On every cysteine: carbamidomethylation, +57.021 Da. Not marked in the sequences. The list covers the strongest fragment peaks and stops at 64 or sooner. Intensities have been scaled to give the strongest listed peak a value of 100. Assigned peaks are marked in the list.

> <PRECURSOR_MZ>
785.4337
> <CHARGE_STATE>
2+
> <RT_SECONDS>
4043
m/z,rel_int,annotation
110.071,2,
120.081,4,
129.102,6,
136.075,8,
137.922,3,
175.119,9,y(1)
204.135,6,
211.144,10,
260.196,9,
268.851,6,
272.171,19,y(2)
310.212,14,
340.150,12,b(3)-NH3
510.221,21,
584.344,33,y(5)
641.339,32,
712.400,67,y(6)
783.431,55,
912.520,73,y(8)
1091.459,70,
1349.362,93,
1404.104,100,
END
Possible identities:
#1 QVESTLSLQALQPR (confidence 90%)
Modified residues: none
Precursor error: +0.4 ppm
Share of listed intensity explained: 33%
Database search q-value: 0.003
Source protein: Inner membrane ALBINO3-like protein 2, chloroplastic (ALB3.2, Q8LKI3)
Position in protein: 123-136
Protein's organism: Chlamydomonas reinhardtii
Precursor neutral mass: 1568.853 Da
Order not fixed by the main ion series: Q1-L6, S7-L8, A10-Q12

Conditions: Organism(s): Chlamydomonas reinhardtii. Cleavage enzyme: trypsin. Acquired on Q Exactive HF.